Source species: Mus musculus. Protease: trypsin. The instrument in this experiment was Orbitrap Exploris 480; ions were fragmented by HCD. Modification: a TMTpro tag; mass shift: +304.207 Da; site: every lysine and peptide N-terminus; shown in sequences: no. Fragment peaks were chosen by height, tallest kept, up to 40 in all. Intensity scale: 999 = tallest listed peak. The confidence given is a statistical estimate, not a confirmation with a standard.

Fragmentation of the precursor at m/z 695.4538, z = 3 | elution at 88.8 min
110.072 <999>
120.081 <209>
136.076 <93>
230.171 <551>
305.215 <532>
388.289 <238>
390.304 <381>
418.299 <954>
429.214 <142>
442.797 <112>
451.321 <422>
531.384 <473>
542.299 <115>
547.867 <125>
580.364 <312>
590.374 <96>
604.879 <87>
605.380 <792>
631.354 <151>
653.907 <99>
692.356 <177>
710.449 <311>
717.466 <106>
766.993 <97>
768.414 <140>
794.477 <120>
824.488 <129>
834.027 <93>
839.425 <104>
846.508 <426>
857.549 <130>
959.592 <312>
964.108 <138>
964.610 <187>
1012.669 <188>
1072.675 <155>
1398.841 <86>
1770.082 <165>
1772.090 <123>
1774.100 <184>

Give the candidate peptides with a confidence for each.
IIWELIKEK, probability 99%

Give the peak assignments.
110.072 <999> [?]
120.081 <209> [?]
136.076 <93> [?]
230.171 <551> [?]
305.215 <532> [whole tag]
388.289 <238> [?]
390.304 <381> [a1]
418.299 <954> [b1]
429.214 <142> [IWE internal]
442.797 <112> [?]
451.321 <422> [y1]
531.384 <473> [b2]
542.299 <115> [IWEL internal]
547.867 <125> [?]
580.364 <312> [y2]
590.374 <96> [?]
604.879 <87> [?]
605.380 <792> [?]
631.354 <151> [?]
653.907 <99> [?]
692.356 <177> [?]
710.449 <311> [?]
717.466 <106> [b3]
766.993 <97> [?]
768.414 <140> [?]
794.477 <120> [?]
824.488 <129> [?]
834.027 <93> [y8++]
839.425 <104> [?]
846.508 <426> [b4]
857.549 <130> [?]
959.592 <312> [b5]
964.108 <138> [?]
964.610 <187> [?]
1012.669 <188> [y3]
1072.675 <155> [b6]
1398.841 <86> [?]
1770.082 <165> [?]
1772.090 <123> [?]
1774.100 <184> [?]

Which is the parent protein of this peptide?
Isocitrate dehydrogenase [NADP] cytoplasmic (Idh1, O88844), residues 21 to 29.